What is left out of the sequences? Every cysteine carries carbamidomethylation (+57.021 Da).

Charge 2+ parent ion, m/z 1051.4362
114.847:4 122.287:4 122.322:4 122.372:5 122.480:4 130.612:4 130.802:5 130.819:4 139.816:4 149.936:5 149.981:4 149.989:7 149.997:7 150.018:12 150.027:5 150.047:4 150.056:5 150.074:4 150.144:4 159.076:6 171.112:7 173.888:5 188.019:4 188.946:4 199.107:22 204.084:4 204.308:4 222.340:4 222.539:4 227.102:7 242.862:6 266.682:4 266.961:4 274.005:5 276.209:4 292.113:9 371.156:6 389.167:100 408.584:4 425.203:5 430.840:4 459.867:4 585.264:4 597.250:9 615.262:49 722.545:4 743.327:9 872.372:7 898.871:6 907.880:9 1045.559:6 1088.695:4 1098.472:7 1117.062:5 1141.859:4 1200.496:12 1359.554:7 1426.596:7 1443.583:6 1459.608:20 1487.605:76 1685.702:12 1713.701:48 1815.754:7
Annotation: y3 +TGD at 292.113, y4 +P at 389.167, y6 +PE at 615.262, y16++ at 907.880, b2 +SA at 159.076, b7 at 743.327, b8 +E at 872.372, b10 +PE at 1098.472, b12 +CT at 1359.554, b13 +Q at 1487.605, b15 +PE at 1713.701, y4-H2O at 371.156, y6-H2O at 597.250, y16-H2O++ at 898.871, a13 at 1459.608, a15 at 1685.702, PT-CO internal at 171.112, PT internal at 199.107, EP internal at 227.102, PEPT internal at 425.203, PSDRE internal at 585.264
Ranked matches: {"SAEPSDREPECTQPEPTGD": "99%"}
Chemical formula: C83H128N24O38S | Theoretical neutral mass: 2100.8542 Da | Bond coverage: 9 of 18 | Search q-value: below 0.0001 | Observed mass: 2100.858 Da | Stretches of unproven order: S1-A2, P4-R7, P9-E10, C11-T12, P14-E15, T17-D19

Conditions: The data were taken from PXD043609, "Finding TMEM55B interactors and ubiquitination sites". This one is from Homo sapiens. The sample: strain: U2OS; material: cells; genotype: overexpression of TMEM55B-GFP; extract: GFP immunoprecipitation, gel bands. Digested with trypsin. Mass spectrometer: Orbitrap Fusion Lumos. Fragmentation method: HCD.